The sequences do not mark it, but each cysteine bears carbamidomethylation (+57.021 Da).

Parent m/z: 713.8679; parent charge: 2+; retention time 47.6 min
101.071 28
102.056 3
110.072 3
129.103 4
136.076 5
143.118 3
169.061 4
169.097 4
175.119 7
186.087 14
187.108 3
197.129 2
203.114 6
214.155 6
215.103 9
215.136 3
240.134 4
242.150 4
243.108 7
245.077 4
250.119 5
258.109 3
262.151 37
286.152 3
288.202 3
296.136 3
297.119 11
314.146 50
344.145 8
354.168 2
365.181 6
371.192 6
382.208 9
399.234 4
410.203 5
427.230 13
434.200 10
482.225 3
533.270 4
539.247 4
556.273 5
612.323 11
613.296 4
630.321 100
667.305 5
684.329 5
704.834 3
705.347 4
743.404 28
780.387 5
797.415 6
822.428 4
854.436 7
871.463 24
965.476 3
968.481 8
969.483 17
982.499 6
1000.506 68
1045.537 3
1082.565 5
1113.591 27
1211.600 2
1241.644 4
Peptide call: ANQIEQLPVGDSR, confident
Chemical formula: C59H99N19O22
Protein match: FHA domain-containing protein (EHO51_14955, A0A3G8M7Q0)
Observed mass: 1425.721 Da
Explained peaks: y1 +R (175.119), y2 +S (262.151), y4 +GD (434.200), y5 +V (533.270), y6 +P (630.321), y7 +L (743.404), y8 +Q (871.463), y9 +E (1000.506), y10 +I (1113.591), y11 +Q (1241.644), b2 +AN (186.087), b3 +Q (314.146), b4 +I (427.230), b5 +E (556.273), b6 +Q (684.329), b7 +L (797.415), y6-NH3 (613.296), y8-NH3 (854.436), y9-H2O (982.499), y11-H2O²⁺ (612.323), b2-NH3 (169.061), b3-H2O (296.136), b3-NH3 (297.119), b4-NH3 (410.203), b5-NH3 (539.247), b6-NH3 (667.305), b7-NH3 (780.387), a3 (286.152), a4 (399.234), PV internal (197.129), QI-CO internal (214.155), QI internal (242.150), NQ internal (243.108), EQ internal (258.109), QIE internal (371.192), Q immonium (101.071), E immonium (102.056)

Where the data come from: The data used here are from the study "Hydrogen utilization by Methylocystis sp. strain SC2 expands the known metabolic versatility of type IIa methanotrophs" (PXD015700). The sample was sourced from Methylocystis hydrogenophila. Sample details: strain: SC2; material: cells. Enzymatic digestion was performed using trypsin. The spectra were recorded on Q Exactive.